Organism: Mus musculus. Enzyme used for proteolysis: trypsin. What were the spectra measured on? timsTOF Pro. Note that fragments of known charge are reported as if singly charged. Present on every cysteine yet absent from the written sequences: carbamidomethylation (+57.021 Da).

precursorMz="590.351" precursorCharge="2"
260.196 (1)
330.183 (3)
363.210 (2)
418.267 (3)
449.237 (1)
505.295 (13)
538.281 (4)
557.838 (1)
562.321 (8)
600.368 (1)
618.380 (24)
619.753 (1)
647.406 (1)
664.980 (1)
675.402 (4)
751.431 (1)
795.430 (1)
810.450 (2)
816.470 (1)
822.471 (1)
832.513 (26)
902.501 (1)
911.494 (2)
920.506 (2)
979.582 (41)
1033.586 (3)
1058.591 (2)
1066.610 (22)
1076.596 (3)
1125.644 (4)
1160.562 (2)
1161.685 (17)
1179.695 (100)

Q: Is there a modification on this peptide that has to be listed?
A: Yep: hydroxyisobutyrylation on K4.

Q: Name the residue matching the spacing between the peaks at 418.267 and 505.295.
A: Subtraction gives 87.028, which matches the residue mass of serine (S) (87.032).

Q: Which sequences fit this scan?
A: LSFK[hydroxyisobutyryl]LSSALK
Certainty: 90%

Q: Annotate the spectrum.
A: 260.196: y2, 418.267: y4, 505.295: y5, 618.380: y6, 832.513: y7, 979.582: y8, 1066.610: y9, 562.321: b4, 675.402: b5, 920.506: b8, 1033.586: b9, 600.368: y6-H2O, 330.183: b3-H2O, 902.501: b8-H2O, 647.406: a5, 1179.695: precursor, 449.237: int SFK[hydroxyisobutyryl]

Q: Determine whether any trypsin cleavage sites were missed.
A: No missed cleavages.

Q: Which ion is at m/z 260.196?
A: Ion y2 is the peak at m/z 260.196: the last 2 residues (LK), charge 1+.

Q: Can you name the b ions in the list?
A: b4, b5, b8 and b9.

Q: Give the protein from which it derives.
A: Carnitine O-palmitoyltransferase 2, mitochondrial (Cpt2, P52825), residues 415 to 424.